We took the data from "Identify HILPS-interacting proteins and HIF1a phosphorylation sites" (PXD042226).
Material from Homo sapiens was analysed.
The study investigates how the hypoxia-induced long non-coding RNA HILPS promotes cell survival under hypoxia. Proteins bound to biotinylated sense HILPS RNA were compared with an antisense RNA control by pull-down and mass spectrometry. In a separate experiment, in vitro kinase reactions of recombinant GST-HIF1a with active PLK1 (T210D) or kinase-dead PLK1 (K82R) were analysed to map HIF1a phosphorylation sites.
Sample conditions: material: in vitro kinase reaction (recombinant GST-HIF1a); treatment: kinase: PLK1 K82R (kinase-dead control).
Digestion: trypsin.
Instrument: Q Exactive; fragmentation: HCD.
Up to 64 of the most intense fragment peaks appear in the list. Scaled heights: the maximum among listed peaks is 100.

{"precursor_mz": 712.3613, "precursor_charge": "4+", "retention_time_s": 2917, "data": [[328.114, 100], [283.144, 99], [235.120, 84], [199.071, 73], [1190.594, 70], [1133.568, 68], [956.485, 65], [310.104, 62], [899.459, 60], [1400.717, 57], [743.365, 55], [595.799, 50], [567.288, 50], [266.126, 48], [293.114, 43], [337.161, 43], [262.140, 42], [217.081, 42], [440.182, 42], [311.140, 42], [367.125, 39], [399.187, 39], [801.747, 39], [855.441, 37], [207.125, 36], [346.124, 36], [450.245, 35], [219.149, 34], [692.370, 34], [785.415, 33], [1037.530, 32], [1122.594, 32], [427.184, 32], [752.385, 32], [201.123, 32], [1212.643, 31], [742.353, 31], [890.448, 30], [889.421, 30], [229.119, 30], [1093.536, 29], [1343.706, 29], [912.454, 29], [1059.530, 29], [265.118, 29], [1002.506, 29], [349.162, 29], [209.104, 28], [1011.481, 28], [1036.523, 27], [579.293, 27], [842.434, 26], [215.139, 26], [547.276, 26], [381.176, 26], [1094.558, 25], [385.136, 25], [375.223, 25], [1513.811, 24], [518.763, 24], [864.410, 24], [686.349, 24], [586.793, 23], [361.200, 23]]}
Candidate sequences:
- ESEVFYELAHQLPLPH[Carbamidomethyl]NVSSHLDK | 20%
- ESEVFYELAHQLPLPHNVSSH[Carbamidomethyl]LDK | 20%
- ESEVFYELAH[Carbamidomethyl]QLPLPHNVSSHLDK | 15%
- ESEVFYE[Carbamidomethyl]LAHQLPLPHNVSSHLDK | 10%
The site of the modification is ambiguous.
Measured neutral mass: 2845.416 Da
Explained peaks, taking the likeliest candidate:
262.14 y2
375.22 y3
686.35 y6
785.42 y7
899.46 y8
1093.54 y9
547.28 y9++
1190.59 y10
595.80 y10++
1400.72 y12
1513.81 y13
752.39 y19+++
217.08 b2
346.12 b3
586.79 y10-H2O++
199.07 b2-H2O
328.11 b3-H2O
427.18 b4-H2O
337.16 int. AHQ
440.18 int. FYE
450.25 int. LAHQ